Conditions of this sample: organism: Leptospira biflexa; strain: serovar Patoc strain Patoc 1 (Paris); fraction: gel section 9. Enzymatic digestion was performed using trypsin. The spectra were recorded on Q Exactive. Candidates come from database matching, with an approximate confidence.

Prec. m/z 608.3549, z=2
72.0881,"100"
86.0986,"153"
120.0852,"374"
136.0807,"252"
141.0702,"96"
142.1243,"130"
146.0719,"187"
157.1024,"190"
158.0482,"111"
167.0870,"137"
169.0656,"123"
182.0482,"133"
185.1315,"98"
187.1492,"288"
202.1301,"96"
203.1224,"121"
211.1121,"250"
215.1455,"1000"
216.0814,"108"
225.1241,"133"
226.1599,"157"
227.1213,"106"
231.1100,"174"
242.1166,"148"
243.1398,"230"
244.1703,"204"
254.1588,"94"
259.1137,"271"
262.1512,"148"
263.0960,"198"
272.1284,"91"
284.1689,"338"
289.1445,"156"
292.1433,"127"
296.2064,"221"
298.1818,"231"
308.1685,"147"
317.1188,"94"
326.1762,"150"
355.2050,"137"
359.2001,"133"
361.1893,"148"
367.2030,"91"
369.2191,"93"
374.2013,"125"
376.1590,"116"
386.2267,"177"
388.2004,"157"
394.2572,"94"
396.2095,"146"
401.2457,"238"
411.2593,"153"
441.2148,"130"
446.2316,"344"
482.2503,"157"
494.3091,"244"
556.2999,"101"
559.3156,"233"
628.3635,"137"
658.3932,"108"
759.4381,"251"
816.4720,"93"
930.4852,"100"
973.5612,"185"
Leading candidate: ELTLTVISPDK
Certainty: high, 99%
Molecular formula: C54H94N12O19
Mass error: +16.0 ppm
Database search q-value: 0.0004
Fragment matches: 215.1455 -> a2; 446.2316 -> y4; 759.4381 -> y7; 401.2457 -> int TVIS; 559.3156 -> y5; 298.1818 -> int ISP; 243.1398 -> b2; 973.5612 -> y9; 86.0986 -> imm(L/I); 326.1762 -> b3-18; 262.1512 -> y2; 225.1241 -> b2-18; 359.2001 -> y3; 658.3932 -> y6